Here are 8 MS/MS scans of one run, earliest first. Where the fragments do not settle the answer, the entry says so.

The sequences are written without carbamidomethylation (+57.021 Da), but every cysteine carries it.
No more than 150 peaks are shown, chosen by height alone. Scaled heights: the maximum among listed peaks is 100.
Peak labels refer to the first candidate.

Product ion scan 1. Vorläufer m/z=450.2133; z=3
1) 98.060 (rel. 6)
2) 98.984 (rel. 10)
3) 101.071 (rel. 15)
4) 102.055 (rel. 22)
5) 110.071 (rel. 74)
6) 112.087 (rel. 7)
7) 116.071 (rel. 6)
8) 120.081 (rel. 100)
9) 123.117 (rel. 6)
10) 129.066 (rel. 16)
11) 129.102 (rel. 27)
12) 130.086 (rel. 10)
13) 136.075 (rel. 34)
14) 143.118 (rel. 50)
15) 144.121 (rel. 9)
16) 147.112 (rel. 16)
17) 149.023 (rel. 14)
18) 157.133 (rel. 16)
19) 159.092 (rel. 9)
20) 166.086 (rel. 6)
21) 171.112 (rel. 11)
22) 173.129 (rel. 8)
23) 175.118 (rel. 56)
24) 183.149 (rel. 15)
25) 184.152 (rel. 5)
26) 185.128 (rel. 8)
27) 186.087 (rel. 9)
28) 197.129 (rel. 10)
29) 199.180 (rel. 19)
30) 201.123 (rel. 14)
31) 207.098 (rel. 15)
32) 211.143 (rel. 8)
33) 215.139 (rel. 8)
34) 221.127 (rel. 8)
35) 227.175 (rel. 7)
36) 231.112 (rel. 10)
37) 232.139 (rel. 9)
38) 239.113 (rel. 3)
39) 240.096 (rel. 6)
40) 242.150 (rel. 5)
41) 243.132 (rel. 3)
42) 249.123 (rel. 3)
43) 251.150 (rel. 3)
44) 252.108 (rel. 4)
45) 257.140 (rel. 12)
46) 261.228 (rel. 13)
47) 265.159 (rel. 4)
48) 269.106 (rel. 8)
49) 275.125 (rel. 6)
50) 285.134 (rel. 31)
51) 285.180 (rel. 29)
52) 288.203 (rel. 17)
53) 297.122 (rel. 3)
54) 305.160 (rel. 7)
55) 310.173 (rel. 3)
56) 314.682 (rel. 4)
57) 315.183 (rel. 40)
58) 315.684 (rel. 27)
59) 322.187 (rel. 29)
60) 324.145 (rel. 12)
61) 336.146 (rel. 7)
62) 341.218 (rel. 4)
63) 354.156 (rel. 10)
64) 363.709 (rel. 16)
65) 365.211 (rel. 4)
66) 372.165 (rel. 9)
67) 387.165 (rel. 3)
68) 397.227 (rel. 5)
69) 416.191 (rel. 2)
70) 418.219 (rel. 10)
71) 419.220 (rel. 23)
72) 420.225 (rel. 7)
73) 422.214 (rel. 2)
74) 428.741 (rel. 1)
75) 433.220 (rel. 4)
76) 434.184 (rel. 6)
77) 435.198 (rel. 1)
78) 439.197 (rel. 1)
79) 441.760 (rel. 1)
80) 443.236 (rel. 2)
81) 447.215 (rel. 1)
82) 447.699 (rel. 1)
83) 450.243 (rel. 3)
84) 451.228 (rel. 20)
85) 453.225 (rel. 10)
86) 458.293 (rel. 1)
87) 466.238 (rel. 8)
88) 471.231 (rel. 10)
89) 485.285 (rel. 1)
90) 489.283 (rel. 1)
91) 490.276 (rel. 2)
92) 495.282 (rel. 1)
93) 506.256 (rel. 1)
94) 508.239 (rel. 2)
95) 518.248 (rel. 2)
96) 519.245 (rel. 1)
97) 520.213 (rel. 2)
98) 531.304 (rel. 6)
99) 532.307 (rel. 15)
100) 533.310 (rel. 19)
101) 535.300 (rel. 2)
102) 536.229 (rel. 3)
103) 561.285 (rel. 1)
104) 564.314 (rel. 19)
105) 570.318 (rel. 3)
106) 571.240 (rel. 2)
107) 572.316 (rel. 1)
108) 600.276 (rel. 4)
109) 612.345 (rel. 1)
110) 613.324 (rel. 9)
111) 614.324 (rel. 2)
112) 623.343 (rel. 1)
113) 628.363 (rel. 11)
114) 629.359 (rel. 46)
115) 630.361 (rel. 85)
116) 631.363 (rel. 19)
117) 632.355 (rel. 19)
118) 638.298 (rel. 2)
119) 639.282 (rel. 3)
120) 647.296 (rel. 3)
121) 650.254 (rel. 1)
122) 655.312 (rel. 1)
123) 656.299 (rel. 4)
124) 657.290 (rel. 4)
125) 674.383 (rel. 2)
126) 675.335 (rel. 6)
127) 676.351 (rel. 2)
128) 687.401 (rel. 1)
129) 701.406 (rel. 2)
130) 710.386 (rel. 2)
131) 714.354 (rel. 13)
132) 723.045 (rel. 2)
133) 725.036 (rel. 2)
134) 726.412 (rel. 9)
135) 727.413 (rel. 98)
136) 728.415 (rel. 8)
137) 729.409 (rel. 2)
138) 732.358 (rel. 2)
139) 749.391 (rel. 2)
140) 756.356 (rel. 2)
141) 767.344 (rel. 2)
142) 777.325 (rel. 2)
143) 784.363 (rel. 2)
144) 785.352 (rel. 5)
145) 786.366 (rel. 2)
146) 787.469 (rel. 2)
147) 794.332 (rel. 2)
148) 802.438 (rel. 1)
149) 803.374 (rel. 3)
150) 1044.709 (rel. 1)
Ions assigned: none made
Call: unidentified

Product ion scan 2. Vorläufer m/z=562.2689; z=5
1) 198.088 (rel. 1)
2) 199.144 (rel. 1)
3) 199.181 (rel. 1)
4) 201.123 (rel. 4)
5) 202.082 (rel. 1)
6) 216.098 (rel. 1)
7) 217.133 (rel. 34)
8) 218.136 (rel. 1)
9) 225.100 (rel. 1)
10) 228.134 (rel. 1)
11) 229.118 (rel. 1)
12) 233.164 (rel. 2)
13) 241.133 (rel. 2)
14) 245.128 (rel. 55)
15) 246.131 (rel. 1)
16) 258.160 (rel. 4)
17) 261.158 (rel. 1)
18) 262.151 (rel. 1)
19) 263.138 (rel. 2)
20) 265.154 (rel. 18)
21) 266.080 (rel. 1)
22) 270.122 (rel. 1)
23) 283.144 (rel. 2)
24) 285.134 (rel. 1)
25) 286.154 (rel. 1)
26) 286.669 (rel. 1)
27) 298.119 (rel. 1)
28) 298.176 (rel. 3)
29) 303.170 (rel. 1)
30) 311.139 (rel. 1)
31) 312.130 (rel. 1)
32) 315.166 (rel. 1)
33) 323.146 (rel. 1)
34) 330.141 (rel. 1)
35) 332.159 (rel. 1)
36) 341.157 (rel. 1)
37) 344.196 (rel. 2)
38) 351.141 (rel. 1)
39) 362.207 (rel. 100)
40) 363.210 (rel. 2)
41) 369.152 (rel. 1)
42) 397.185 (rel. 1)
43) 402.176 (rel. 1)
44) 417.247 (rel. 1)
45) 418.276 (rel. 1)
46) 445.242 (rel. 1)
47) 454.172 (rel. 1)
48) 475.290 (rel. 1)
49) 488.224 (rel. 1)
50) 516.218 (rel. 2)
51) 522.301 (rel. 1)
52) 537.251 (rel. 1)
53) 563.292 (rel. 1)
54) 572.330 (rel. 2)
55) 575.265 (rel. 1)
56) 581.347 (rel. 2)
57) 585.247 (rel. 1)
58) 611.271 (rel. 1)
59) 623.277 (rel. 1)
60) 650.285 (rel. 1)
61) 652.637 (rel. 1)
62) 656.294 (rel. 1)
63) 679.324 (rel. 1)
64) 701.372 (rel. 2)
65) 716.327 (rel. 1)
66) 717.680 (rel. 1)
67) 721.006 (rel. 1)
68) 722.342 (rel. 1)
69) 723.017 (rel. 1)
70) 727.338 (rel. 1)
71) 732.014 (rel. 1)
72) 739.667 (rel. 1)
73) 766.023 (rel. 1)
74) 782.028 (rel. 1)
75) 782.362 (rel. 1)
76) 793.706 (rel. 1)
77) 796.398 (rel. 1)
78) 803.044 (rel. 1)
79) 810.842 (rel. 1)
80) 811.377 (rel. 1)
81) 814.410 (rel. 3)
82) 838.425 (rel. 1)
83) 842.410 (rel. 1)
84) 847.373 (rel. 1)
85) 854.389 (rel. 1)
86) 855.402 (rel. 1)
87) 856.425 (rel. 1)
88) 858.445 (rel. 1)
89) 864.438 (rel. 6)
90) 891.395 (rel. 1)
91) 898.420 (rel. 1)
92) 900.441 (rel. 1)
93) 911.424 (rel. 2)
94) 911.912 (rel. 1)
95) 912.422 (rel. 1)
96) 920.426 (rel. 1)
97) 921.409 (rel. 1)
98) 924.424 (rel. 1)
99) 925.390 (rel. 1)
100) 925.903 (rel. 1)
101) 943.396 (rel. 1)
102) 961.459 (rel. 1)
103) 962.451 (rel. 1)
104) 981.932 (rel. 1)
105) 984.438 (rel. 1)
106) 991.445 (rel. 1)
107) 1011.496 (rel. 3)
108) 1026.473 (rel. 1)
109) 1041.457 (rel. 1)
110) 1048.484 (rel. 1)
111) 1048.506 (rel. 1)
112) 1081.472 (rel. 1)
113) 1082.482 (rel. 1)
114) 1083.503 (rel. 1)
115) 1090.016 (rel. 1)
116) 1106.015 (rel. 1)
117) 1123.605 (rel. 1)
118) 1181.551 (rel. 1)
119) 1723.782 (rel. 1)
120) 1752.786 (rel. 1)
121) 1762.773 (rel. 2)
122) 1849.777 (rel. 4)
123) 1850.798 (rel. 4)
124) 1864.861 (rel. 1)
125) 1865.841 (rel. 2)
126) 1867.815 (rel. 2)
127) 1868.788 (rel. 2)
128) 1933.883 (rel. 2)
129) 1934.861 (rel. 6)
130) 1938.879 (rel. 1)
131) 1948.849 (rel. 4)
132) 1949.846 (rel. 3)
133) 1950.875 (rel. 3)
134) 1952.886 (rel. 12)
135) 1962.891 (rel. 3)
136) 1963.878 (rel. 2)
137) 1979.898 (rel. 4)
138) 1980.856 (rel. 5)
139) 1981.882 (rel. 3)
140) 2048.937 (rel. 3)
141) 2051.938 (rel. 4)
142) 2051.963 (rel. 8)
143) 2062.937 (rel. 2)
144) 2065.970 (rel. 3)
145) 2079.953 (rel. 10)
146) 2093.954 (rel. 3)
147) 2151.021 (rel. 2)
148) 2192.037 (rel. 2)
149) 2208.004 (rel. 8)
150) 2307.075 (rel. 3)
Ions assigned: none made
Call: no confident match

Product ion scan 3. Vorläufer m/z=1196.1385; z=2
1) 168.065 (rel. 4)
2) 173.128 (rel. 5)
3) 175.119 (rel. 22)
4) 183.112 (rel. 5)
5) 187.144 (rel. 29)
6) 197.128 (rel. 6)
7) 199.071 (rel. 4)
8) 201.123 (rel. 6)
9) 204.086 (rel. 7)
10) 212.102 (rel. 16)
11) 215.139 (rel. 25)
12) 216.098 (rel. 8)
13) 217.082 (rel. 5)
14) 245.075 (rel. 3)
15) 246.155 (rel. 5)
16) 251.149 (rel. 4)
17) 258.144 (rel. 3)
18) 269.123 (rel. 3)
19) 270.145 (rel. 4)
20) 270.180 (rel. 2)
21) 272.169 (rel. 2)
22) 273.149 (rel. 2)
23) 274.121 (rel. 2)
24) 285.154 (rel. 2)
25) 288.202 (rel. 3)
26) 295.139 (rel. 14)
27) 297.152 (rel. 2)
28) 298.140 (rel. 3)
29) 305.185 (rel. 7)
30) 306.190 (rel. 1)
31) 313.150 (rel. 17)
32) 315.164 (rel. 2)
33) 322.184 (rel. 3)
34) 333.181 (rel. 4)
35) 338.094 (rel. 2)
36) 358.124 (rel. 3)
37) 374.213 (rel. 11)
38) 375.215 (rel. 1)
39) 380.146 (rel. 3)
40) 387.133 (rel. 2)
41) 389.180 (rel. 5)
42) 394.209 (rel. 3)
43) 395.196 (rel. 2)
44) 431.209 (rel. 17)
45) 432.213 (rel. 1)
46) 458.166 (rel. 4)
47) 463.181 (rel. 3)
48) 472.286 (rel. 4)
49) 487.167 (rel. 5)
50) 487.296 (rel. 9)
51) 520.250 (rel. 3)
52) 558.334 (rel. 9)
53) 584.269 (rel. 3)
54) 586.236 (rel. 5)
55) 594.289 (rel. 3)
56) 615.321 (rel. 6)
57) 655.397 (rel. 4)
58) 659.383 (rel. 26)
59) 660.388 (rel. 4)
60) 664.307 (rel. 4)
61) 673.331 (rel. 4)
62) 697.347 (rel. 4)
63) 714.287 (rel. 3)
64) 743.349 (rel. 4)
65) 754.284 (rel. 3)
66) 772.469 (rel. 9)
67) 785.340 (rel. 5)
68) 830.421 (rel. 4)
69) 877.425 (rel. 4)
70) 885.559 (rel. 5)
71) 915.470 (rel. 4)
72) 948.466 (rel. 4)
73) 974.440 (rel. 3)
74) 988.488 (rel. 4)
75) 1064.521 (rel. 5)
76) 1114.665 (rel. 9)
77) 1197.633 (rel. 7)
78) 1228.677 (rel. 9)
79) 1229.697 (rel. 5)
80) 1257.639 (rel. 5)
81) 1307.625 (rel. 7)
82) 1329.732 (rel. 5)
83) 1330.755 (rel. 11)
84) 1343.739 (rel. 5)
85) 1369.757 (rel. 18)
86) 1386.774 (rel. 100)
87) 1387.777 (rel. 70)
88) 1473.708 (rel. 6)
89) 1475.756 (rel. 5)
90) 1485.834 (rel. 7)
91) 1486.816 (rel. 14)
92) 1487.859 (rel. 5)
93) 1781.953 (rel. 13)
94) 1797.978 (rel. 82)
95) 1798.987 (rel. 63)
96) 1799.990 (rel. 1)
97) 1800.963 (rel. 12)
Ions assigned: none made
Call: unidentified

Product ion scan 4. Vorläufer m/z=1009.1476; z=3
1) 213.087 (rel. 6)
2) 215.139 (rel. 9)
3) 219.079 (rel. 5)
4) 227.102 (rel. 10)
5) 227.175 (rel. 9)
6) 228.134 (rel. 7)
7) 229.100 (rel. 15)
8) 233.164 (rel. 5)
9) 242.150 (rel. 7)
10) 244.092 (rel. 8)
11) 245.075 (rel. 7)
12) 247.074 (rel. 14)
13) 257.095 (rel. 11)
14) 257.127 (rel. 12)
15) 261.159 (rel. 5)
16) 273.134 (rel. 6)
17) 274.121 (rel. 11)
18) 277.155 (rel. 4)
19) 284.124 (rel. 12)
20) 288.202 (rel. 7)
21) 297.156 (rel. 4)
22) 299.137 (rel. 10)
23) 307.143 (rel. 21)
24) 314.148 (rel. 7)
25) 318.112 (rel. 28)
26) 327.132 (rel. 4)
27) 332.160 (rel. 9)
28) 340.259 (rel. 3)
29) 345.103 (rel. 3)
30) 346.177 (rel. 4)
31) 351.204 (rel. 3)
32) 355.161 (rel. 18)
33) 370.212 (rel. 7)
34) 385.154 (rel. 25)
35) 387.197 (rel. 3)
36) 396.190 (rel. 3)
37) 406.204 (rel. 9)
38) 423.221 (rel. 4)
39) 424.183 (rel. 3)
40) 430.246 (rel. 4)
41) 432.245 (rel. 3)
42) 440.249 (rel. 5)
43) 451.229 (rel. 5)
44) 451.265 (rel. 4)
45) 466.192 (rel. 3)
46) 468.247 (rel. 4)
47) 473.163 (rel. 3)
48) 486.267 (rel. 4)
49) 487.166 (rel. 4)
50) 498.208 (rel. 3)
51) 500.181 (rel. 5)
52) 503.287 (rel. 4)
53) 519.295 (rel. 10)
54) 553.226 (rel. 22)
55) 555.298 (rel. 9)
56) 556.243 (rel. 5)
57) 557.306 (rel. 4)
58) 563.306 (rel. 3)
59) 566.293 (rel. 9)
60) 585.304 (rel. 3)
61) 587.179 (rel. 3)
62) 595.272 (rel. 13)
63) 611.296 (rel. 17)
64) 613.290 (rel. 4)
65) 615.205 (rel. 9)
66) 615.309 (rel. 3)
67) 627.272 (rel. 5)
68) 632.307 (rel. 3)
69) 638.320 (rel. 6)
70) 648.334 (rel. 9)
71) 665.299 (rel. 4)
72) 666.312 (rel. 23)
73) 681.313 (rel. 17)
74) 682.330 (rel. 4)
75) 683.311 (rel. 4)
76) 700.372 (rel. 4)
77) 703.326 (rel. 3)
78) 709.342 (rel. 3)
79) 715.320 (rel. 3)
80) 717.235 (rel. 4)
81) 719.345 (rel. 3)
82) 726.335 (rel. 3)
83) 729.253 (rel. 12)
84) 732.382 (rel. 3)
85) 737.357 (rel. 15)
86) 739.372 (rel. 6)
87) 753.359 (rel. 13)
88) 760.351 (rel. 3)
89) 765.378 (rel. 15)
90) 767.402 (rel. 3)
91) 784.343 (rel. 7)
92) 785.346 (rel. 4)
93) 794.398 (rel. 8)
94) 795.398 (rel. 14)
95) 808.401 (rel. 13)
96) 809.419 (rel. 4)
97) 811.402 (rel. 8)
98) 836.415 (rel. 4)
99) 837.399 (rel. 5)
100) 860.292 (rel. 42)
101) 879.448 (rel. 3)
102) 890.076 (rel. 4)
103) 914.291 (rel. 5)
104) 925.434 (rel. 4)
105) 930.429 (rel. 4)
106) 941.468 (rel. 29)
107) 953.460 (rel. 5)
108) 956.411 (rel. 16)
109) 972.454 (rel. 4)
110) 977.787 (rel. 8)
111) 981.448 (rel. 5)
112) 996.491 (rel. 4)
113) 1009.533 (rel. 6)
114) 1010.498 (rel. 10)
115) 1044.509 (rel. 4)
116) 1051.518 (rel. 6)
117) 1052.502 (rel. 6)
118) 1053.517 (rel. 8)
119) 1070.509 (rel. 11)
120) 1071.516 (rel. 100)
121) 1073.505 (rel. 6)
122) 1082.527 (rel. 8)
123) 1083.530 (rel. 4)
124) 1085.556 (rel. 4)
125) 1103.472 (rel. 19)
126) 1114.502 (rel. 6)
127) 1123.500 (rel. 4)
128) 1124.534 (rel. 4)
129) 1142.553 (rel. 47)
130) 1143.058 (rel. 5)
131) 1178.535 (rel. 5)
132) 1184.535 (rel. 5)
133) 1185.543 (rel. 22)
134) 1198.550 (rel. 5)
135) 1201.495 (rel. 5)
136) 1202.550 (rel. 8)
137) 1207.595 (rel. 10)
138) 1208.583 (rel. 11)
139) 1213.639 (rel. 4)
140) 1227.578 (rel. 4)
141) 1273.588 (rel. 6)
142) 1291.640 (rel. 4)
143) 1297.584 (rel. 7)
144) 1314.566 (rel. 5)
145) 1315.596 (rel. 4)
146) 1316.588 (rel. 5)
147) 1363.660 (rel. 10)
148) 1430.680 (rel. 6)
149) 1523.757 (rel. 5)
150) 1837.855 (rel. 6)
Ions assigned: none made
Call: none found

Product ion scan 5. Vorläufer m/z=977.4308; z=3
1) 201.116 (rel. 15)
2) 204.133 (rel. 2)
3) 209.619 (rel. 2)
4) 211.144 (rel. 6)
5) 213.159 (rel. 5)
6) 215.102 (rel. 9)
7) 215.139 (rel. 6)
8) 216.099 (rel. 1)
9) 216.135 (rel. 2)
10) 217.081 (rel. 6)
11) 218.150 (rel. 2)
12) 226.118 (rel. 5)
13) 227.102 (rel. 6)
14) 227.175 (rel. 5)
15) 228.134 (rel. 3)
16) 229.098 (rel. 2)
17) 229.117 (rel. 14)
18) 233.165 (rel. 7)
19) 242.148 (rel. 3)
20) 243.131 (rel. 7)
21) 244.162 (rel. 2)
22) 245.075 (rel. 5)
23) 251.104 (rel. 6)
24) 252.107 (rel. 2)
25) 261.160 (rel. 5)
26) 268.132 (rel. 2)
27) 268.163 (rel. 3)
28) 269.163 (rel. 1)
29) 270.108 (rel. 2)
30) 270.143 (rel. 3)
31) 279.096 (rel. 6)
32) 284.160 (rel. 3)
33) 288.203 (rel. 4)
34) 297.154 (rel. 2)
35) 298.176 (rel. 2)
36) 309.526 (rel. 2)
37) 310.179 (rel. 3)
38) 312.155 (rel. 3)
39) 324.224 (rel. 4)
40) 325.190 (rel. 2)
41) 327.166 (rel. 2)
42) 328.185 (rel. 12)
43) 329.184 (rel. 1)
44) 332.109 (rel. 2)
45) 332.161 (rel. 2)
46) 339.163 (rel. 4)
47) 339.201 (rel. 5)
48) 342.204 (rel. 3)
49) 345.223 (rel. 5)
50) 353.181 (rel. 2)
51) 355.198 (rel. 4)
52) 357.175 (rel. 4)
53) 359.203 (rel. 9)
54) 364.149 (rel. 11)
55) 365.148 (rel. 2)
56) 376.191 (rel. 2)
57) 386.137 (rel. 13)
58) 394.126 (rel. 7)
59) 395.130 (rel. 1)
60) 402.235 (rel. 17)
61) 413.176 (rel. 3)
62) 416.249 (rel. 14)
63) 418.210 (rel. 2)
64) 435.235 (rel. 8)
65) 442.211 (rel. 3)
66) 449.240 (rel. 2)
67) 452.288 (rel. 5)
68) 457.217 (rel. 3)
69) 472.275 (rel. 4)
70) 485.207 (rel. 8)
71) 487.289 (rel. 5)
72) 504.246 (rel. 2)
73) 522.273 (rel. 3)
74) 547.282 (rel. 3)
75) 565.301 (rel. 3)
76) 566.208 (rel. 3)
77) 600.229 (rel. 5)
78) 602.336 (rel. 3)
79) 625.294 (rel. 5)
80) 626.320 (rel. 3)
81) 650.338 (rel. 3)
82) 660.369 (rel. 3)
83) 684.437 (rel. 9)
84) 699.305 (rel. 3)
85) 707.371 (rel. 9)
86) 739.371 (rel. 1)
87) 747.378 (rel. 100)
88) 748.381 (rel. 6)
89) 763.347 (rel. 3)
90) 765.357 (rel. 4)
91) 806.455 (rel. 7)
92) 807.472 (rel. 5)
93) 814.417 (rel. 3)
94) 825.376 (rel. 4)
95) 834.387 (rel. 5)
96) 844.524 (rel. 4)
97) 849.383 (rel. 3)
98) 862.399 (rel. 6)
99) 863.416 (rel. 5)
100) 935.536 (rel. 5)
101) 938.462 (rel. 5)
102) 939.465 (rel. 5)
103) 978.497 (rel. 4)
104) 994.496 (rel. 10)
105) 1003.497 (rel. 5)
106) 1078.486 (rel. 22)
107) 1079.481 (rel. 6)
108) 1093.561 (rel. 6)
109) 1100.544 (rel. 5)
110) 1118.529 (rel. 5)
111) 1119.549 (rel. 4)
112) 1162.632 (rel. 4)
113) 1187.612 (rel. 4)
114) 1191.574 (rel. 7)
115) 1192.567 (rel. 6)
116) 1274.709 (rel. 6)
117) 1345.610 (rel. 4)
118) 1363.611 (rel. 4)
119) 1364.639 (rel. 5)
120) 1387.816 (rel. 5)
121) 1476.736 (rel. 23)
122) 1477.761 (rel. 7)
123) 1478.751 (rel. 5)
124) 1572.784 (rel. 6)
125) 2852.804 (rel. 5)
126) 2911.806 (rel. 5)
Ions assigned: none made
Call: none found
Part of the spectrum fits: VDYDLIDISLASKPEWFLEMYPTGK, charge 3, m/z 977.48; its peaks: y2 204.133, b2 215.102, y4 402.235, y5 565.301, y7 825.376, b7 834.387, y8 938.462

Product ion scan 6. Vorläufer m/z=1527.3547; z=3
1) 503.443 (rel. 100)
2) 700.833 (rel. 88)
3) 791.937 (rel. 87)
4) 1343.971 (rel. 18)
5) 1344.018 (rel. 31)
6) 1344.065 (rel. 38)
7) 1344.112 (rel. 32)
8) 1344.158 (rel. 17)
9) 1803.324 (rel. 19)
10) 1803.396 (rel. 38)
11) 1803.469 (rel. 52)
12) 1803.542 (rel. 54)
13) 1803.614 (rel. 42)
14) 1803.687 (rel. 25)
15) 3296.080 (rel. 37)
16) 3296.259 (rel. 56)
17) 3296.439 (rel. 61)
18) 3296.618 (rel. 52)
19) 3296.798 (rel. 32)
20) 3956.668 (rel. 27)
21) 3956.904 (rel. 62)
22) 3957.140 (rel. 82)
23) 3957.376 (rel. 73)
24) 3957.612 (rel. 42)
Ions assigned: none made
Call: no peptide assigned

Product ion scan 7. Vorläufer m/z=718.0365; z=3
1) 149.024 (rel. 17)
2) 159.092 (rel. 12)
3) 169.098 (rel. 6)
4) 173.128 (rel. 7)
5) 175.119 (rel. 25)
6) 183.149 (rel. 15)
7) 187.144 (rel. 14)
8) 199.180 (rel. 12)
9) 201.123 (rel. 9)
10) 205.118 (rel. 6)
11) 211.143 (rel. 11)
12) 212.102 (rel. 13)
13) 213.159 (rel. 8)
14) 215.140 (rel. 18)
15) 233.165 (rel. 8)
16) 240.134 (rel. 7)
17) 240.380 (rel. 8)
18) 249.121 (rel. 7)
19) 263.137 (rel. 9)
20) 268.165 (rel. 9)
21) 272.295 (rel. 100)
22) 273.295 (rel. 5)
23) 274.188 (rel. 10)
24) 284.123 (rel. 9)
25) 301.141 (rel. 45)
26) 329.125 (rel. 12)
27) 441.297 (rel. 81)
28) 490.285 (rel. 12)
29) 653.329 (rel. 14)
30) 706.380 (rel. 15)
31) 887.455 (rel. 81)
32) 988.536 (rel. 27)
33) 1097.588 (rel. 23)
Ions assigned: none made
Call: unknown

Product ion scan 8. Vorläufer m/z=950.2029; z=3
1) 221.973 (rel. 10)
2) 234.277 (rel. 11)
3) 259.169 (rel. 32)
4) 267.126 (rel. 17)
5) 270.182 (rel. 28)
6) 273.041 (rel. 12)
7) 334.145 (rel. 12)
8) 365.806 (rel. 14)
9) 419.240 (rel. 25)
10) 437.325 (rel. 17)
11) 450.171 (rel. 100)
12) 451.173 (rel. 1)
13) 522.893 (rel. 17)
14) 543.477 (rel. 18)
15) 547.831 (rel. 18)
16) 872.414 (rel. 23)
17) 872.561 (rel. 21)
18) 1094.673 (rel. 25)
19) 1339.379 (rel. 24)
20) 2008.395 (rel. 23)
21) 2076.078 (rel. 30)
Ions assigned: none made
Call: unknown

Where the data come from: Sampled organism(s): Schistosoma mansoni. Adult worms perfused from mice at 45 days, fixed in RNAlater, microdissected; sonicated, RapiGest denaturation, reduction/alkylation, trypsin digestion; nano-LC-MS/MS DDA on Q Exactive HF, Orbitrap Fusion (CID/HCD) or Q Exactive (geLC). Digest: trypsin.